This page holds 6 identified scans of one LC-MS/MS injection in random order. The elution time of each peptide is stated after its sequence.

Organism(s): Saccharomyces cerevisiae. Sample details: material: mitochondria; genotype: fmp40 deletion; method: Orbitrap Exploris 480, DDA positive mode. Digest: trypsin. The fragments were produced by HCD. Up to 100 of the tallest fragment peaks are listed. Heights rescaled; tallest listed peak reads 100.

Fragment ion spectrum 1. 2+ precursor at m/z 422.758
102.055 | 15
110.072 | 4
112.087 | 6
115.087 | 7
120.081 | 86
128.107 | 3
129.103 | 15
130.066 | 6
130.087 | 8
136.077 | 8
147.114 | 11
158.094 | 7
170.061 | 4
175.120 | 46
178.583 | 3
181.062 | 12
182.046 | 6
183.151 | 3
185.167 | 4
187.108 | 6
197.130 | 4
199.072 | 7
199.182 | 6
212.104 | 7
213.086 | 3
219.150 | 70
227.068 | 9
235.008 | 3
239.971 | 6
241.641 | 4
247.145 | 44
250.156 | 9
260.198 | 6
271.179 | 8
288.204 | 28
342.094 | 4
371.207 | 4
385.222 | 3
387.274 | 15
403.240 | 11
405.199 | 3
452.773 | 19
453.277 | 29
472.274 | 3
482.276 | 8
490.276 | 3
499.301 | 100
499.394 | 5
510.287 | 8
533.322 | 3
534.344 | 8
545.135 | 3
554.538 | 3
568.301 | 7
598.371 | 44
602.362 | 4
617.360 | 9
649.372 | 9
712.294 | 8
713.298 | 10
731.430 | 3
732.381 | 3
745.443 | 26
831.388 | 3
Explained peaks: 499.301 = y(4); 120.081 = imm(F); 219.150 = a(2); 175.120 = y(1); 247.145 = b(2); 598.371 = y(5); 288.204 = y(2); 745.443 = y(6); 250.156 = y(4)^2+; 482.276 = y(4)-NH3; 271.179 = y(2)-NH3; 212.104 = int. PN; 158.094 = y(1)-NH3; 112.087 = imm(R-NH3); 197.130 = int. VP; 241.641 = y(4)-NH3^2+; 385.222 = y(3)-NH3
Potential peptides:
1) VFVPNLR - firm
Eluted at 40.0 min

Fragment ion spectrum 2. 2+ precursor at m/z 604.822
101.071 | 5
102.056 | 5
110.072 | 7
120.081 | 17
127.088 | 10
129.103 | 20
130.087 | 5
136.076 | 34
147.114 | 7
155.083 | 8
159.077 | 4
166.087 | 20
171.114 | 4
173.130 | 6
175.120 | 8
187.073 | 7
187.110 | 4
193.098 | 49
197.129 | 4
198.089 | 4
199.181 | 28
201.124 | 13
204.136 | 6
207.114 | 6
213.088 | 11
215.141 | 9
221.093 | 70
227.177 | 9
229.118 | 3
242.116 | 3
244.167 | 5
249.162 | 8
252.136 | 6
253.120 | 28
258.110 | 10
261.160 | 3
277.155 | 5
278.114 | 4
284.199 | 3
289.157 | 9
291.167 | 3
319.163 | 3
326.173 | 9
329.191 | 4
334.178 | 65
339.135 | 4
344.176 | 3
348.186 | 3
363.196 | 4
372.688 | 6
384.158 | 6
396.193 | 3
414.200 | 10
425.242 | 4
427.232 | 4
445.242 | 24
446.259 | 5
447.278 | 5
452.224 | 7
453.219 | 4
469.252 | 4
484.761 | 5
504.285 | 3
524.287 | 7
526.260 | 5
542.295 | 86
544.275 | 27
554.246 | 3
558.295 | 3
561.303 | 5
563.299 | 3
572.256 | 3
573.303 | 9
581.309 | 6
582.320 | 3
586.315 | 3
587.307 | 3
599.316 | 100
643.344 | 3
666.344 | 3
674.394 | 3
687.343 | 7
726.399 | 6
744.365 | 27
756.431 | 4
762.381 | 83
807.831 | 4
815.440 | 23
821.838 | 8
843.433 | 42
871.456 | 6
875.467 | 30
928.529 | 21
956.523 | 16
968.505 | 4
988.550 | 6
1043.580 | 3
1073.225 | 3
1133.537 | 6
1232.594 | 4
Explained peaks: 599.316 = y(7); 542.295 = y(6); 762.381 = y(8); 221.093 = b(2); 334.178 = b(3); 193.098 = a(2); 136.076 = imm(Y); 875.467 = y(9); 199.181 = int. LL-CO; 744.365 = y(8)-H2O; 445.242 = y(5); 129.103 = y(1)-H2O; 127.088 = int. GP-CO; 227.177 = int. LL; 249.162 = int. YL-CO; 155.083 = int. GP; 147.114 = y(1); 524.287 = y(6)-H2O; 581.309 = y(7)-H2O; 204.136 = y(2); 252.136 = int. GPP; 988.550 = y(10); 372.688 = y(8)-H2O^2+; 130.087 = y(1)-NH3; 277.155 = int. YL; 187.110 = y(2)-NH3; 427.232 = y(5)-H2O; 291.167 = y(3); 348.186 = y(4); 242.116 = int. PGS
Potential peptides:
1) GYLLYGPPGSGK - firm
Eluted at 43.2 min

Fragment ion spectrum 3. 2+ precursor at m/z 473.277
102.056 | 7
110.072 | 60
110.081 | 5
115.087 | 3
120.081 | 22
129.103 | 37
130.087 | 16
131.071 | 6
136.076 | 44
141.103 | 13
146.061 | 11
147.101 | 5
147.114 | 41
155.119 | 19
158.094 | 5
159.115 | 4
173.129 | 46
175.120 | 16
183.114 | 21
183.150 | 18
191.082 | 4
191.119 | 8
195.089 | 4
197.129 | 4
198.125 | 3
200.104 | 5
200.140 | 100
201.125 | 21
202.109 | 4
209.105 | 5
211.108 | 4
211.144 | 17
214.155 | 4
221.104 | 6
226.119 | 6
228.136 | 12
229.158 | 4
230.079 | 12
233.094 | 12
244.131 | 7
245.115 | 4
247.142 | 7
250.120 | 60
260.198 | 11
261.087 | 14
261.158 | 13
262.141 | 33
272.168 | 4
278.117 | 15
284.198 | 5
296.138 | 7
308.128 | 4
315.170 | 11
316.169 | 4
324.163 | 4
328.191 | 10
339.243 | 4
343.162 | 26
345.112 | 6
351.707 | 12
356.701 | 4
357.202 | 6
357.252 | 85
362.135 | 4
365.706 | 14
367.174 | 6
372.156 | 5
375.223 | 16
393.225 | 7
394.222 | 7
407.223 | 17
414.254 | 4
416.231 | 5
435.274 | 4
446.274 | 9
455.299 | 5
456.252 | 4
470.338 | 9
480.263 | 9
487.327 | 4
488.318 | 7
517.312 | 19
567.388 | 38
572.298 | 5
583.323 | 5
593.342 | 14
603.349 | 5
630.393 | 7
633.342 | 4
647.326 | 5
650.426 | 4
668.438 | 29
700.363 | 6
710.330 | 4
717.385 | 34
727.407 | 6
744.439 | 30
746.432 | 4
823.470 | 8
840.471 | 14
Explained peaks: 357.252 = y(3); 250.120 = a(2); 136.076 = imm(Y); 147.114 = y(1); 567.388 = y(5); 129.103 = y(1)-H2O; 668.438 = y(6); 130.087 = y(1)-NH3; 278.117 = b(2); 261.087 = b(2)-NH3; 260.198 = y(2); 470.338 = y(4); 284.198 = y(5)^2+; 339.243 = y(3)-H2O; 650.426 = y(6)-H2O; 362.135 = b(3)-NH3
Potential peptides:
1) NYTPLPLK - firm
Probably mixed in: SINLAISAR (2+), giving 175.120 = y(1); 201.125 = b(2); 315.170 = b(3); 446.274 = y(4); 517.312 = y(5); 630.393 = y(6); 744.439 = y(7)
Eluted at 36.1 min

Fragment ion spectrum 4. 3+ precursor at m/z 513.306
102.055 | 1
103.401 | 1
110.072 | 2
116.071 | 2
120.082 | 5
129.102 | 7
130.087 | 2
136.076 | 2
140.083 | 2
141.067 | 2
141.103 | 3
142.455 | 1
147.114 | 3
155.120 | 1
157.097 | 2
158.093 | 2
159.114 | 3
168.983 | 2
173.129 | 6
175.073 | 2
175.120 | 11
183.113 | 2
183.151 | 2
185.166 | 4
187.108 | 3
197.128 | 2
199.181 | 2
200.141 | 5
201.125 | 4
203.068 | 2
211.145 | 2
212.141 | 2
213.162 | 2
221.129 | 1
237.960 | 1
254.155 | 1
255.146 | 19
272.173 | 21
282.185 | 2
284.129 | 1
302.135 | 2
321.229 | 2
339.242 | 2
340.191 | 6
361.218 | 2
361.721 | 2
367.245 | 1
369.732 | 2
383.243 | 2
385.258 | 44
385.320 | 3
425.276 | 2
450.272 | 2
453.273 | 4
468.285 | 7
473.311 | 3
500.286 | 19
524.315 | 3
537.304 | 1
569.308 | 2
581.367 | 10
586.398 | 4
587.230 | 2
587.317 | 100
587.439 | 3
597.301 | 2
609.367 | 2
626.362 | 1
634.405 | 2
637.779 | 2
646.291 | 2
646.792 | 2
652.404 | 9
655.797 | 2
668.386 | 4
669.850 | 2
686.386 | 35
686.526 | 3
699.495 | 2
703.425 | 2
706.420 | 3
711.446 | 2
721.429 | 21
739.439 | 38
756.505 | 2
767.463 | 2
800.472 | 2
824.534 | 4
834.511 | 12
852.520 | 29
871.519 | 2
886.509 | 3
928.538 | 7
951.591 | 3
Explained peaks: 587.317 = y(5); 385.258 = y(3); 739.439 = b(7); 686.386 = y(6); 852.520 = b(8); 721.429 = b(7)-H2O; 272.173 = y(2); 500.286 = y(4); 255.146 = y(2)-NH3; 834.511 = b(8)-H2O; 175.120 = y(1); 581.367 = b(5); 652.404 = b(6); 468.285 = b(4); 340.191 = int. PIE; 173.129 = int. SL-CO; 185.166 = int. LV-CO; 453.273 = int. PIEI; 201.125 = int. SL; 159.114 = int. VS-CO; 886.509 = y(8); 187.108 = int. VS; 951.591 = b(9); 321.229 = b(3)-H2O; 339.242 = b(3); 569.308 = y(5)-H2O; 203.068 = int. SD; 302.135 = int. VSD; 183.151 = int. PI-CO; 450.272 = b(4)-H2O; 211.145 = int. PI; 361.218 = b(7)-H2O^2+; 711.446 = a(7); 213.162 = int. LV; 175.073 = int. SD-CO; 183.113 = int. SL-H2O; 282.185 = b(5)-H2O^2+; 158.093 = y(1)-NH3; 102.055 = imm(E); 367.245 = y(3)-H2O
Potential peptides:
1) KPIEIASLVSDIPR - firm
Eluted at 62.4 min

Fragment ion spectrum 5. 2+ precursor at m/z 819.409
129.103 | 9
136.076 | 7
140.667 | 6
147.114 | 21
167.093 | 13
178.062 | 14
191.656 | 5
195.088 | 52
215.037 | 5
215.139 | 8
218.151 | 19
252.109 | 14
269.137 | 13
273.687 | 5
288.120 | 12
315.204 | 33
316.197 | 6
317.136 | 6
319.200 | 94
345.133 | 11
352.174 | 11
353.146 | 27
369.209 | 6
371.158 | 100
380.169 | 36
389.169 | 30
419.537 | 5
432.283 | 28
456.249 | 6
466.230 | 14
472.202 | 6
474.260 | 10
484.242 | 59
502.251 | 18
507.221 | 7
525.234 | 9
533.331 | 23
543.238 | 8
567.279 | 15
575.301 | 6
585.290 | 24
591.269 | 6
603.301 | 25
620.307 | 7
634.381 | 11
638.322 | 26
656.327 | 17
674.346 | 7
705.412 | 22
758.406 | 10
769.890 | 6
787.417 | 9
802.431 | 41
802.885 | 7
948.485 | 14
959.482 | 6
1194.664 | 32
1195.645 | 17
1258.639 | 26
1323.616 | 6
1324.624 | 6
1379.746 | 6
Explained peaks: 195.088 = b(2); 380.169 = b(4); 315.204 = y(3); 147.114 = y(1); 218.151 = y(2); 252.109 = b(3); 466.230 = y(10)-NH3^2+; 948.485 = y(10); 167.093 = a(2); 352.174 = a(4); 129.103 = y(1)-H2O; 1324.624 = b(14) isotope; 1323.616 = b(14); 591.269 = b(6); 456.249 = y(5)-NH3
Potential peptides:
1) GHGQPNVGTM(ox)LGSAPAK - firm
Eluted at 13.3 min

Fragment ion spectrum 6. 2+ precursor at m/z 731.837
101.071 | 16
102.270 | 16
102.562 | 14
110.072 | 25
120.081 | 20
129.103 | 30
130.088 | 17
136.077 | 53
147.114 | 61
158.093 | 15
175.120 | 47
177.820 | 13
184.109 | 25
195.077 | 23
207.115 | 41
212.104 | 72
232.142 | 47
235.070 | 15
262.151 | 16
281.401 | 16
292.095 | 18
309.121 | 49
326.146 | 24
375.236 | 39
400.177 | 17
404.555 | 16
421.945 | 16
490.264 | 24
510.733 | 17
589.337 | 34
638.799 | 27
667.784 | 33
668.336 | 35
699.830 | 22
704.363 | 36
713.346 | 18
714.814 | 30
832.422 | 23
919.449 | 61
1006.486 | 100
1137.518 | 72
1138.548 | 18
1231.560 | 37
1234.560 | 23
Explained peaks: 1006.486 = y(9); 1137.518 = y(10); 212.104 = b(2); 919.449 = y(8); 309.121 = b(3)-NH3; 175.120 = y(1); 375.236 = y(3); 704.363 = y(6); 589.337 = y(5); 184.109 = a(2); 490.264 = y(4); 326.146 = b(3); 1234.560 = y(11)-NH3; 195.077 = b(2)-NH3; 832.422 = y(7); 101.071 = imm(Q); 262.151 = y(2); 158.093 = y(1)-NH3
Potential peptides:
1) NPNMSSQDVDLSR - firm
Eluted at 22.5 min